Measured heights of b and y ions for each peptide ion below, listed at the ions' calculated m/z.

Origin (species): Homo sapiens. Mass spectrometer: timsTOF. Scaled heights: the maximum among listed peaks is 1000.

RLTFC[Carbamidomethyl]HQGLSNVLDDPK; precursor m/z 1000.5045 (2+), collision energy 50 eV
'244.166','1000' <y_2>
'359.193','875' <y_3>
'474.219','466' <y_4>
'587.304','932' <y_5>
'815.398','409' <b_6>
'887.447','580' <y_8>
'1000.478','557' <b_8>
'1000.531','136' <y_9>
'1413.706','295' <b_12>

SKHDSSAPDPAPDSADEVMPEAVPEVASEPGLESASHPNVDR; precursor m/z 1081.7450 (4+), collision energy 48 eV
'689.839','710' <y_13^2>
'789.837','702' <b_16^2>
'854.358','930' <b_17^2>
'882.929','675' <y_17^2>
'903.892','816' <b_18^2>
'925.401','342' <b_9>
'969.413','1000' <b_19^2>
'995.977','430' <y_19^2>
'1045.511','333' <y_20^2>
'1081.030','342' <y_21^2>
'1082.460','798' <b_21^2>
'1093.491','614' <b_11>
'1259.598','860' <y_24^2>

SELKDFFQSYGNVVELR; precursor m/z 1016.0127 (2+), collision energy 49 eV
'288.203','634' <y_2>
'417.246','500' <y_3>
'458.261','375' <b_4>
'573.288','741' <b_5>
'615.382','447' <y_5>
'720.356','544' <b_6>
'729.425','562' <y_6>
'786.447','428' <y_7>
'867.425','455' <b_7>
'949.510','777' <y_8>
'995.483','277' <b_8>
'1036.542','339' <y_9>
'1082.515','1000' <b_9>
'1164.601','428' <y_10>
'1311.669','384' <y_11>
'1573.765','98' <y_13>

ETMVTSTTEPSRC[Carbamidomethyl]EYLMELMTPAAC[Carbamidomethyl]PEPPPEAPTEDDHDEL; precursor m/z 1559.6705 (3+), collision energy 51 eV
'743.284','280' <y_6>
'781.336','398' <y_14^2>
'851.382','313' <b_8>
'894.384','322' <y_16^2>
'1009.918','229' <y_18^2>
'1070.427','644' <y_9>
'1093.963','347' <y_20^2>
'1130.003','356' <b_19^2>
'1141.464','1000' <y_10>
'1144.487','805' <y_21^2>
'1210.007','704' <y_22^2>
'1246.047','585' <b_21^2>
'1331.070','568' <y_24^2>
'1367.560','534' <y_12>
'1558.673','381' <b_27^2>
'1561.665','449' <y_14>

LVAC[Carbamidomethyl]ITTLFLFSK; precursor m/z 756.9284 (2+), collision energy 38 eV
'284.197','979' <b_3>
'381.213','1000' <y_3>
'444.228','447' <b_4>
'641.366','340' <y_5>
'754.450','691' <y_6>
'759.407','724' <b_7>
'855.497','627' <y_7>
'956.545','724' <y_8>
'1069.629','681' <y_9>
'1300.697','394' <y_11>

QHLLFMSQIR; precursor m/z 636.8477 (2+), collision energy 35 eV
'266.125','705' <b_2>
'634.334','463' <y_5>
'639.361','516' <b_5>
'781.403','442' <y_6>
'894.487','748' <y_7>
'1007.571','1000' <y_8>

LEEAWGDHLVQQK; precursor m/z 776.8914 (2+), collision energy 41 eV
'275.171','490' <y_2>
'372.177','608' <b_3>
'403.230','608' <y_3>
'443.214','755' <b_4>
'615.382','853' <y_5>
'629.293','559' <b_5>
'752.441','647' <y_6>
'924.490','902' <y_8>
'938.400','647' <b_8>
'1110.569','539' <y_9>
'1150.553','186' <b_10>
'1181.606','1000' <y_10>
'1278.611','539' <b_11>
'1406.670','392' <b_12>
'1439.691','921' <y_12>

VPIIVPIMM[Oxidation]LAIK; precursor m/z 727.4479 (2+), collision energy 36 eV
'310.213','481' <b_3>
'331.234','405' <y_3>
'423.297','1000' <b_4>
'522.365','506' <b_5>
'591.353','399' <y_5>
'932.531','532' <y_8>
'1031.599','392' <y_9>

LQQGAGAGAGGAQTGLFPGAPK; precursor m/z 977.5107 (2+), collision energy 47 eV
'370.208','1000' <b_3>
'469.277','624' <y_5>
'616.345','141' <y_6>
'626.326','318' <b_7>
'786.451','529' <y_8>
'887.499','635' <y_9>
'1328.696','400' <y_15>
'1399.733','859' <y_16>

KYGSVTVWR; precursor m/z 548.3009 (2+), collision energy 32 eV
'292.166','290' <b_2>
'349.187','755' <b_3>
'361.198','194' <y_2>
'436.219','426' <b_4>
'460.267','226' <y_3>
'535.287','197' <b_5>
'561.314','429' <y_4>
'660.383','423' <y_5>
'735.404','132' <b_7>
'747.415','255' <y_6>
'804.436','1000' <y_7>
'921.483','84' <b_8>
'967.500','813' <y_8>

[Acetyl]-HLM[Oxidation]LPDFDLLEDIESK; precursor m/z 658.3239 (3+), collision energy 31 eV
'363.187','320' <y_3>
'476.271','505' <y_4>
'591.298','500' <y_5>
'720.341','525' <y_6>
'833.425','1000' <y_7>
'946.509','95' <y_8>
'1061.536','385' <y_9>
'1208.604','230' <y_10>
'1323.631','315' <y_11>

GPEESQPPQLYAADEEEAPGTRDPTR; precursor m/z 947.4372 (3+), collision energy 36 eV
'284.124','444' <b_3>
'373.219','716' <y_3>
'413.167','778' <b_4>
'500.199','691' <b_5>
'628.257','395' <b_6>
'772.353','926' <y_14^2>
'950.421','679' <b_9>
'970.506','395' <y_9>
'1058.501','1000' <y_19^2>
'1107.027','889' <y_20^2>
'1214.572','457' <y_22^2>

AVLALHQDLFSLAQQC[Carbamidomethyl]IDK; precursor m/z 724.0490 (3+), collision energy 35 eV
'262.140','380' <y_2>
'284.197','315' <b_3>
'355.234','288' <b_4>
'424.735','266' <b_8^2>
'431.708','587' <y_7^2>
'481.277','734' <b_9^2>
'488.250','495' <y_8^2>
'535.254','473' <y_4>
'554.811','212' <b_10^2>
'598.327','538' <b_11^2>
'605.300','261' <y_10^2>
'605.377','234' <b_6>
'663.313','891' <y_5>
'733.436','174' <b_7>
'791.372','168' <y_6>
'848.462','413' <b_8>
'862.409','1000' <y_7>
'898.462','255' <b_16^2>
'908.457','49' <y_15^2>
'961.547','359' <b_9>
'975.493','234' <y_8>
'1000.517','391' <y_17^2>
'1062.525','245' <y_9>
'1108.615','255' <b_10>
'1195.647','364' <b_11>
'1209.593','120' <y_10>

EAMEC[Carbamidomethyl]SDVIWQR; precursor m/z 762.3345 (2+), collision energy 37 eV
'303.178','520' <y_2>
'332.127','464' <b_3>
'461.170','576' <b_4>
'489.257','592' <y_3>
'602.341','768' <y_4>
'621.201','544' <b_5>
'701.409','72' <y_5>
'816.436','1000' <y_6>
'823.260','384' <b_7>
'903.468','232' <y_7>
'922.328','512' <b_8>
'1035.412','88' <b_9>
'1063.499','184' <y_8>
'1192.542','264' <y_9>